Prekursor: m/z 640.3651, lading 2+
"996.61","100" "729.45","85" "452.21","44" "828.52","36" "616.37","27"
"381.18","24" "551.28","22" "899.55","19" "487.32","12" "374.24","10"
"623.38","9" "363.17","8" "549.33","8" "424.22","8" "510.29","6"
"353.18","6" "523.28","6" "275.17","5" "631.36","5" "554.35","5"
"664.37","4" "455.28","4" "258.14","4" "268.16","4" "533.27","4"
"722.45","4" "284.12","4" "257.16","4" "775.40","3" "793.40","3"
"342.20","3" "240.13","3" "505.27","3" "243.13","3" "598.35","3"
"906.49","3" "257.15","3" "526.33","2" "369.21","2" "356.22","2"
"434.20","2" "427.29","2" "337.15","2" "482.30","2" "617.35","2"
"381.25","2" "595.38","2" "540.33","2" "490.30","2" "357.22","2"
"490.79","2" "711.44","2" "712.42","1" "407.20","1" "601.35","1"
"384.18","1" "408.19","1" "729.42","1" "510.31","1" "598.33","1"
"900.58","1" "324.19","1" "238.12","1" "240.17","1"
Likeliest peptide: [Gln->pyro-Glu]-QATPAVLELVQK
Posterior probability: 0.99
Formula: C58H98N14O18; Mass error: -2.1 ppm; Share of listed intensity explained: 91%; Backbone bonds with an ion: 9 of 11; Organism: Caulobacter vibrioides; Observed mass: 1278.716 Da; Order not shown by the fragments: Q1-A2, Q11-K12
Fragment matches:
"996.61","100"(y9) "729.45","85"(y6) "452.21","44"(b5) "828.52","36"(y7) "616.37","27"(y5)
"381.18","24"(b4) "551.28","22"(b6) "899.55","19"(y8) "487.32","12"(y4) "374.24","10"(y3)
"623.38","9"(int PAVLEL) "363.17","8"(b4-H2O) "549.33","8"(y10++) "424.22","8"(a5) "510.29","6"(int PAVLE)
"353.18","6"(a4) "523.28","6"(a6) "275.17","5"(y2) "631.36","5"(parent-H2O++) "554.35","5"(?)
"664.37","4"(b7) "455.28","4"(int VLEL) "258.14","4"(y2-NH3) "268.16","4"(?) "533.27","4"(b6-H2O)
"722.45","4"(?) "284.12","4"(b3) "257.16","4"(y2-H2O) "775.40","3"(b8-H2O) "793.40","3"(b8)
"342.20","3"(int VLE) "240.13","3"(?) "505.27","3"(?) "243.13","3"(int LE) "598.35","3"(y5-H2O)
"906.49","3"(b9) "257.15","3"(?) "526.33","2"(?) "369.21","2"(int TPAV) "356.22","2"(int LEL)
"434.20","2"(b5-H2O) "427.29","2"(?) "337.15","2"(?) "482.30","2"(?) "617.35","2"(?)
"381.25","2"(int PAVL) "595.38","2"(?) "540.33","2"(y10-H2O++) "490.30","2"(y9-NH3++) "357.22","2"(y3-NH3)
"490.79","2"(?) "711.44","2"(y6-H2O) "712.42","1"(y6-NH3) "407.20","1"(?) "601.35","1"(?)
"384.18","1"(?) "408.19","1"(?) "729.42","1"(?) "510.31","1"(?) "598.33","1"(?)
"900.58","1"(?) "324.19","1"(int VLE-H2O) "238.12","1"(?) "240.17","1"(?)

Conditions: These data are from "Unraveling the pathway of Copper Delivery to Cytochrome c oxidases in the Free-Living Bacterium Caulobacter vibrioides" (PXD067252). The biological source of the sample is Caulobacter vibrioides NA1000. Sample details: strain: NA1000; material: whole cells. The sample was digested using trypsin. The instrument was timsTOF Pro.